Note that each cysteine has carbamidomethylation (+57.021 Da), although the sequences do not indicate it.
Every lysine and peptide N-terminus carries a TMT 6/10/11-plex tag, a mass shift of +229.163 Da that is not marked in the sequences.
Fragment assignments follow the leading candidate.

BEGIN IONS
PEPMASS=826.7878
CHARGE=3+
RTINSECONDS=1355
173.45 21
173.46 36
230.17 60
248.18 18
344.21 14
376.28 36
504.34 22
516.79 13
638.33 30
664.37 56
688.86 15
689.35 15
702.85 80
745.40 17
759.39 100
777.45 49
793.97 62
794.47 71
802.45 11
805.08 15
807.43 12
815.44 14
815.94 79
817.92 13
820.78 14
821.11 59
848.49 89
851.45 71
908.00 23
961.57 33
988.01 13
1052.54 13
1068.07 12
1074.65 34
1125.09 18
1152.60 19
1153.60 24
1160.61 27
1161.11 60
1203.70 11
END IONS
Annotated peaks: y1+ +K 376.28; y2+ +Q 504.34; y3+ +C 664.37; y4+ +L 777.45; y5+ +A 848.49; y6+ +I 961.57; y7+ +L 1074.65; y8+ +E 1203.70; y14++ 1068.07; b1+ +N 344.21; b5++ 516.79; b7++ +NE 638.33; b8++ +E 702.85; b9++ +L 759.39; b10++ +I 815.94; b11++ +A 851.45; b12++ +L 908.00; b13++ +C 988.01; b10-NH3++ 807.43; parent-H2O+++ 820.78; parent-NH3+++ 821.11; whole tag 230.17
Candidate peptides:
1) NNCGKNEELIALCQK: 0.99
Formula: C96[13C]12H183N26[15N]3O32S2
Monoisotopic mass: 2477.3339 Da
Error: +3.1 ppm
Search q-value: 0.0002
Protein's organism: Homo sapiens
Observed mass: 2477.342 Da
Residues the ladder does not order: N2-K5, N6-E7

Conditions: The biological material was derived from Homo sapiens. Sample conditions: material: sperm from semen; clinical group: normal. The proteins underwent trypsin digestion. Measured on Orbitrap Fusion (HCD).